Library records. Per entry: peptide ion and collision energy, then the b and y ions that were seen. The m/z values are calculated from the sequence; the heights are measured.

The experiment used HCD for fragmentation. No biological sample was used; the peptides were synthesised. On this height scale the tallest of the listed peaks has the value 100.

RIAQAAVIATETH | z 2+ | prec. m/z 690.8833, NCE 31
156.0768:100% [y1]
257.1244:53% [y2]
306.1848:2% [b6++]
355.7190:6% [b7++]
386.1670:8% [y3]
412.2610:11% [b8++]
447.7796:9% [b9++]
469.2881:2% [b4]
487.2147:13% [y4]
498.3035:3% [b10++]
540.3253:2% [b5]
558.2518:14% [y5]
611.3624:7% [b6]
613.3486:2% [b12++]
671.3359:7% [y6]
710.4308:26% [b7]
770.4043:2% [y7]
823.5148:20% [b8]
894.5519:18% [b9]
995.5997:10% [b10]
1124.6422:39% [b11]
1225.6899:39% [b12]

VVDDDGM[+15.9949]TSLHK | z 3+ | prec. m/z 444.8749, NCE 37
147.1128:35% [y1]
199.1441:24% [b2]
284.1717:100% [y2]
314.1711:1% [b3]
366.6891:3% [y6++]
395.1998:6% [y7++]
397.2558:19% [y3]
429.1980:1% [b4]
452.7133:4% [y8++]
484.2878:35% [y4]
510.2267:2% [y9++]
567.7402:4% [y10++]
585.3355:50% [y5]
732.3709:7% [y6]
789.3923:16% [y7]
904.4193:11% [y8]
1019.4462:4% [y9]
1134.4731:4% [y10]

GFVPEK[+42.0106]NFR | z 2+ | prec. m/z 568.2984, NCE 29
175.1190:1% [y1]
205.0972:32% [b2]
304.1656:7% [b3]
322.1874:1% [y2]
416.7192:100% [y6++]
436.2303:2% [y3]
466.2534:9% [y7++]
606.3358:6% [y4]
735.3784:6% [y5]
832.4312:94% [y6]
931.4996:4% [y7]

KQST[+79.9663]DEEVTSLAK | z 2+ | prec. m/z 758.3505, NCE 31
147.1128:95% [y1]
218.1499:100% [y2]
257.1608:38% [b2]
331.2340:26% [y3]
344.1928:21% [b3]
418.2660:54% [y4]
438.7373:8% [y8++]
499.1973:15% [b8++]
519.3137:64% [y5]
549.7212:8% [b9++]
618.3821:31% [y6]
640.2338:21% [b5]
685.2978:10% [b12++]
747.4247:26% [y7]
876.4673:93% [y8]
898.3190:30% [b7]
991.4942:66% [y9]
997.3874:33% [b8]
1098.4351:10% [b9]
1185.4672:18% [b10]
1259.5403:28% [y11]
1369.5883:11% [b12]

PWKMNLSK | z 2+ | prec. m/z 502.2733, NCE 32
147.1128:20% [y1]
234.1448:22% [y2]
284.1393:42% [b2]
347.2289:5% [y3]
412.2343:5% [b3]
429.2206:3% [b7++]
453.7469:21% [y7++]
461.2718:10% [y4]
543.2748:3% [b4]
592.3123:41% [y5]
657.3177:4% [b5]
720.4073:100% [y6]
770.4018:5% [b6]
857.4338:6% [b7]
906.4866:65% [y7]

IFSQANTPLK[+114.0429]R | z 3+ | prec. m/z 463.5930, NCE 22
175.1190:5% [y1]
261.1598:32% [b2]
314.2005:49% [y4++]
348.1918:2% [b3]
364.7243:10% [y5++]
417.2568:9% [y2]
457.2643:7% [y7++]
476.2504:4% [b4]
521.2936:2% [y8++]
530.3409:8% [y3]
547.2875:11% [b5]
564.8096:67% [y9++]
607.8300:1% [b10++]
627.3937:100% [y4]
638.3439:42% [y10++]
661.3304:12% [b6]
728.4413:15% [y5]
762.3781:4% [b7]
842.4843:11% [y6]
913.5214:13% [y7]

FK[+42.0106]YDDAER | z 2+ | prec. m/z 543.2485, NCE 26
175.1190:3% [y1]
304.1616:1% [y2]
318.1812:37% [b2]
375.1987:7% [y3]
469.7143:14% [y7++]
481.2445:3% [b3]
490.2256:8% [y4]
605.2526:16% [y5]
711.2985:1% [b5]
768.3159:100% [y6]
938.4214:9% [y7]

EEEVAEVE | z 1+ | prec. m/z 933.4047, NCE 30
148.0604:12% [y1]
247.1288:11% [y2]
259.0925:100% [b2]
388.1351:73% [b3]
487.2035:27% [b4]
558.2406:66% [b5]
687.2832:67% [b6]

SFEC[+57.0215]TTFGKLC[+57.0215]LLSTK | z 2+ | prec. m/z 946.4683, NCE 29
147.1128:37% [y1]
235.1077:62% [b2]
248.1605:47% [y2]
335.1925:100% [y3]
364.1503:44% [b3]
448.2766:33% [y4]
524.1810:16% [b4]
561.3607:19% [y5]
625.2286:10% [b5]
634.3575:8% [y11++]
666.2916:4% [b11++]
684.8814:14% [y12++]
721.3913:37% [y6]
722.8336:5% [b12++]
726.2763:5% [b6]
764.8967:65% [y13++]
829.4180:47% [y14++]
834.4753:39% [y7]
902.9523:8% [y15++]
930.3662:4% [b8]
962.5703:22% [y8]
1019.5918:96% [y9]
1166.6602:55% [y10]
1171.5452:18% [b10]
1267.7079:54% [y11]
1331.5759:9% [b11]
1368.7555:49% [y12]
1444.6599:12% [b12]
1528.7863:21% [y13]
1557.7440:13% [b13]
1644.7760:7% [b14]
1657.8287:8% [y14]

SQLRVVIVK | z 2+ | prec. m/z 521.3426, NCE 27
147.1128:79% [y1]
216.0979:9% [b2]
246.1812:57% [y2]
292.6794:1% [b5++]
329.1819:1% [b3]
342.2136:22% [b6++]
359.2653:12% [y3]
398.7556:21% [b7++]
448.2898:5% [b8++]
458.3337:2% [y4]
477.8266:2% [y8++]
485.2831:3% [b4]
584.3515:5% [b5]
683.4199:39% [b6]
796.5040:100% [b7]
826.5873:5% [y7]
895.5724:78% [b8]

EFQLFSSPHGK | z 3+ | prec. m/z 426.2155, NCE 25
147.1128:2% [y1]
204.1343:13% [y2]
219.6266:7% [y4++]
263.1426:13% [y5++]
277.1183:5% [b2]
306.6586:31% [y6++]
341.1932:15% [y3]
380.1928:74% [y7++]
405.1768:8% [b3]
436.7349:23% [y8++]
438.2459:45% [y4]
518.2609:3% [b4]
525.2780:34% [y5]
612.3100:100% [y6]
759.3784:32% [y7]
872.4625:3% [y8]